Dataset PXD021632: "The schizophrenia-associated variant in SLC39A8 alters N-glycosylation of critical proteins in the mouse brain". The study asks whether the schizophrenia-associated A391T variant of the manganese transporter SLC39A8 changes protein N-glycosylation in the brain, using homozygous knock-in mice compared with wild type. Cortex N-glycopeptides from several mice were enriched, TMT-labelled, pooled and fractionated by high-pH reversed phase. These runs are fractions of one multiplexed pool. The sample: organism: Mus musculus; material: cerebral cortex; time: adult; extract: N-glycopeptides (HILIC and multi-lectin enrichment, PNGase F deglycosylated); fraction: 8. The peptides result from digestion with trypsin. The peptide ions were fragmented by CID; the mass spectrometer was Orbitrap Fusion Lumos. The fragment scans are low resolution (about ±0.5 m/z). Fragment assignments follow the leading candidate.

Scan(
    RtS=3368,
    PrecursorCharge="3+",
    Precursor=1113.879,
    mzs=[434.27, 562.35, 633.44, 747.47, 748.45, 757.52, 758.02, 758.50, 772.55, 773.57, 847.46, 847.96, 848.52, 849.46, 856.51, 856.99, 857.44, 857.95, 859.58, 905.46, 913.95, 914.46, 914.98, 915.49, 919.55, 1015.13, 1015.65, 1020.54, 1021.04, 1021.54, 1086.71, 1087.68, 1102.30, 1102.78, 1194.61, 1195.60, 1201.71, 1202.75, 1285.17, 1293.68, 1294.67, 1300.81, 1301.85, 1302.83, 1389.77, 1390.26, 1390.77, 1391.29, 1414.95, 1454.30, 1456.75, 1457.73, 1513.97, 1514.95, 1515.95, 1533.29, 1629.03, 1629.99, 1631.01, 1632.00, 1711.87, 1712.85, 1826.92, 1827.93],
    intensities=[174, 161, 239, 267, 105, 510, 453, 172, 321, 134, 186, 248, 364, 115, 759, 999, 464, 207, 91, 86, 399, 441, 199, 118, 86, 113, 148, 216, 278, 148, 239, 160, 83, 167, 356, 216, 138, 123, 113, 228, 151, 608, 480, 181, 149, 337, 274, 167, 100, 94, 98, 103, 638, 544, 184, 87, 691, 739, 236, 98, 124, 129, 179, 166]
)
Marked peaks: y4 (434.27), y5 (562.35), y6 (633.44), y7 (747.47), y7 isotope (748.45), b12^2+ (757.52), b5 (772.55), b5 isotope (773.57), y16-H2O^2+ (847.46), y8 (848.52), y8 isotope (849.46), y16^2+ (856.51), b6 (859.58), y17^2+ (913.95), y9 (919.55), b17-H2O^2+ (1015.13), y19^2+ (1020.54), b8 (1086.71), b8 isotope (1087.68), y11 (1194.61), y11 isotope (1195.60), b9 (1201.71), b9 isotope (1202.75), y12 (1293.68), y12 isotope (1294.67), b10 (1300.81), b10 isotope (1301.85), b24^2+ (1389.77), b11 (1414.95), y13 (1456.75), y13 isotope (1457.73), b12 (1513.97), b12 isotope (1514.95), b13 (1629.03), b13 isotope (1629.99), y16 (1711.87), y16 isotope (1712.85), y17 (1826.92), y17 isotope (1827.93)
Candidate: [TMT6plex]-SQLTISNLDVNVDPGTYVC[Carbamidomethyl]N[Deamidated]ATNAQGTTR (good, 95%)
Elemental formula: C136[13C]4H228N39[15N]O52S | Calculated monoisotopic mass: 3338.6252 Da | Bond coverage: 17 of 28 | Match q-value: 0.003 | Measured neutral mass: 3338.615 Da | Order not shown by the fragments: S1-I5, N7-L8, P14-T16, C19-N20, G26-R29